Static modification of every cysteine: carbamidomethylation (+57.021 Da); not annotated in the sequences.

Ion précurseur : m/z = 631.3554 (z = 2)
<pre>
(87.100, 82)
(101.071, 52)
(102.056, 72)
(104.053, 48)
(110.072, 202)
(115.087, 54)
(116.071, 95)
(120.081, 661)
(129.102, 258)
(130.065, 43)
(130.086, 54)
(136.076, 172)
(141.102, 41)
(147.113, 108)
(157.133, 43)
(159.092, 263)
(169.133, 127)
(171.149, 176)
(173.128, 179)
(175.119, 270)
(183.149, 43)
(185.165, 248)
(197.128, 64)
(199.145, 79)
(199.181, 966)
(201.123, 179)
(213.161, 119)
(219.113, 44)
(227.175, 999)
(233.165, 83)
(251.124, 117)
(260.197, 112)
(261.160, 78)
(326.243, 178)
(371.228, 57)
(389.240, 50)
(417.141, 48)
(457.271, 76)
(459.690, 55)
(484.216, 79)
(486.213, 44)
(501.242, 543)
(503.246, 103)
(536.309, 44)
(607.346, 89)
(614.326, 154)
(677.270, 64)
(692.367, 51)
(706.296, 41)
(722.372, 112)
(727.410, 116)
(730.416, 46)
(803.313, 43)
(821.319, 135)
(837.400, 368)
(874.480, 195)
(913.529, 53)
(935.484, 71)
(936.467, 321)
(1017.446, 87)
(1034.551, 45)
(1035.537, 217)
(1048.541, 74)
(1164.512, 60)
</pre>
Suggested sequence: LLVVN[Deamidated]DAFELK 0.99
PTMs: deamidation on N5; Elemental formula: C59H96N12O18; Calculated mass: 1260.6966 Da; Precursor error: -0.2 ppm; Explained intensity: 55%; Cleavages seen: 9 of 10; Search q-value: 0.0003; Source protein: Inosine-5'-monophosphate dehydrogenase (guaB, Q1D5W4); Protein positions: 181-191; Order not shown by the fragments: none
Assigned peaks: 147.113 -> y(1); 260.197 -> y(2); 389.240 -> y(3); 536.309 -> y(4); 607.346 -> y(5); 722.372 -> y(6); 837.400 -> y(7); 936.467 -> y(8); 1035.537 -> y(9); 227.175 -> b(2); 326.243 -> b(3); 129.102 -> y(1)-H2O; 130.086 -> y(1)-NH3; 371.228 -> y(3)-H2O; 199.181 -> a(2); 171.149 -> int(VV-CO); 185.165 -> int(LV-CO); 199.145 -> int(VV); 213.161 -> int(LV); 219.113 -> int(AF); 102.056 -> imm. E; 120.081 -> imm. F

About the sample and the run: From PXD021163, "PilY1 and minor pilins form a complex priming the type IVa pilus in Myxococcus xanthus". The specimen is from Myxococcus xanthus DK 1622. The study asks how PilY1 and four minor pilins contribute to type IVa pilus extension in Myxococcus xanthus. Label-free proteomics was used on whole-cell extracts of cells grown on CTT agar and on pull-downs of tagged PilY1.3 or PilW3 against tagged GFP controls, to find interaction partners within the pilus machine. Conditions of this sample: strain: DK1622 derivative. Proteins were subjected to digestion with trypsin. MS instrument: Q Exactive.